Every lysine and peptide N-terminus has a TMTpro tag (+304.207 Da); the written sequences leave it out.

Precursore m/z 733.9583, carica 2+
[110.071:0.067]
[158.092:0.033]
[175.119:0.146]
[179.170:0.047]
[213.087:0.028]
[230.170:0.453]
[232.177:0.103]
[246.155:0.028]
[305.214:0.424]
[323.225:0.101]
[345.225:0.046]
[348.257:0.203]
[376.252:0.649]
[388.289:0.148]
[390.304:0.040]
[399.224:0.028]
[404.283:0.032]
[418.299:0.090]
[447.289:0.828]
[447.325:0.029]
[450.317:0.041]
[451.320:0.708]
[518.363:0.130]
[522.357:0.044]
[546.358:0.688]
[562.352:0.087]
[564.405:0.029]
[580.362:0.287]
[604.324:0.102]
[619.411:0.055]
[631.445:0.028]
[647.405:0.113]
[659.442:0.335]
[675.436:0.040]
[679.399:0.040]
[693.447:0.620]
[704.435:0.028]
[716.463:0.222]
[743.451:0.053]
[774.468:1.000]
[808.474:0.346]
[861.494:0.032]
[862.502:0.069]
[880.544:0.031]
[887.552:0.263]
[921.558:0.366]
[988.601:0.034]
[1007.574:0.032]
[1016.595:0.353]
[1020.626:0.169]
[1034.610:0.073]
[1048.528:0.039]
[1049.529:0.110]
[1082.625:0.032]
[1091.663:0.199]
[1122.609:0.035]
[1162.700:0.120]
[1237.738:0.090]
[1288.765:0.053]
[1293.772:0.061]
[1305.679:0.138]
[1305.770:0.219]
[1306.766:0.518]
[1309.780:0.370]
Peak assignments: 451.320: y1 +K; 580.362: y2 +E; 693.447: y3 +L; 808.474: y4 +D; 921.558: y5 +L; 1020.626: y6 +V; 1091.663: y7 +A; 376.252: b1 +A; 447.289: b2 +A; 546.358: b3 +V; 659.442: b4 +L; 774.468: b5 +D; 887.552: b6 +L; 1016.595: b7 +E; 562.352: y2-H2O; 675.436: y3-H2O; 348.257: a1; 518.363: a3; 631.445: a4; 988.601: a7; 399.224: int. AVLD; 305.214: tag ion
Assignment: AAVLDLEK 99%
Chemical formula: C54[13C]14H117N11[15N]4O19; Calculated mass: 1465.9001 Da; Mass error: +1.3 ppm; Explained intensity: 65%; Bonds covered: 7 of 7; Source protein: Early endosome antigen 1 (Eea1, Q8BL66); Position in protein: 885-892; Species: Mus musculus

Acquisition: The biological source of the sample is Mus musculus. Digested with trypsin. Analysis was carried out on Orbitrap Fusion Lumos.